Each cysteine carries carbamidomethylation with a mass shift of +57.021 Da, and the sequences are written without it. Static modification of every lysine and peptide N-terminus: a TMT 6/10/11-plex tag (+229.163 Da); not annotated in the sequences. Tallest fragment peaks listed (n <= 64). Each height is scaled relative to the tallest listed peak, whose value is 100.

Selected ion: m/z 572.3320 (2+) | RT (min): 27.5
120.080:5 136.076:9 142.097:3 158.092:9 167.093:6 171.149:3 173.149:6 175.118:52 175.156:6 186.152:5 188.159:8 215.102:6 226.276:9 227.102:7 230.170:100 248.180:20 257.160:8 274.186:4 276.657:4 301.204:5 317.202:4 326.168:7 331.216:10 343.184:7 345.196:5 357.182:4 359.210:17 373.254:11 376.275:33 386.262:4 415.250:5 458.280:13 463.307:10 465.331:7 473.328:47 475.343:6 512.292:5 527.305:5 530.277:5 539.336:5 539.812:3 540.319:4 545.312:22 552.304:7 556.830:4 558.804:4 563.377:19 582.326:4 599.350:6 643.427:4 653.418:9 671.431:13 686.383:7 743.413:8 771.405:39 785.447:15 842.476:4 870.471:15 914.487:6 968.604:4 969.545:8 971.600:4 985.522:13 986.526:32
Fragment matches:
m/z 230.170: whole tag
m/z 175.118: y1
m/z 771.405: b5
m/z 545.312: b3
m/z 359.210: b1
m/z 785.447: y7
m/z 870.471: b6
m/z 458.280: b2
m/z 373.254: y3
m/z 331.216: a1
m/z 158.092: y1-NH3
m/z 743.413: a5
m/z 257.160: y2-NH3
m/z 969.545: b7
m/z 326.168: internal PEV
m/z 686.383: y6
m/z 599.350: y5
m/z 527.305: b3-H2O
m/z 842.476: a6
m/z 274.186: y2
m/z 582.326: y5-NH3
Rank 1: EVSPEVVR (high)
Chemical formula: C47[13C]4H87N12[15N]O16
Monoisotopic mass: 1142.6498 Da
Precursor error: -0.3 ppm
Share of listed intensity explained: 49%
Bond coverage: 6 of 7
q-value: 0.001
From protein: Zinc finger CCCH domain-containing protein 13 (ZC3H13, Q5T200)
Order not shown by the fragments: P4-E5

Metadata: The sample derives from Homo sapiens. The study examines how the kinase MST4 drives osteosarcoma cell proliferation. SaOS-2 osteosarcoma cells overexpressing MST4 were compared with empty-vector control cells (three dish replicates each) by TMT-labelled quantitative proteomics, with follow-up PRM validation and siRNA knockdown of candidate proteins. The sample: strain: SaOS-2; material: osteosarcoma cells; tmt mix: MST4 overexpression and empty vector control, three replicates each. The proteins had been digested by trypsin. For these measurements the instrument was Orbitrap Fusion and fragmentation was done by HCD.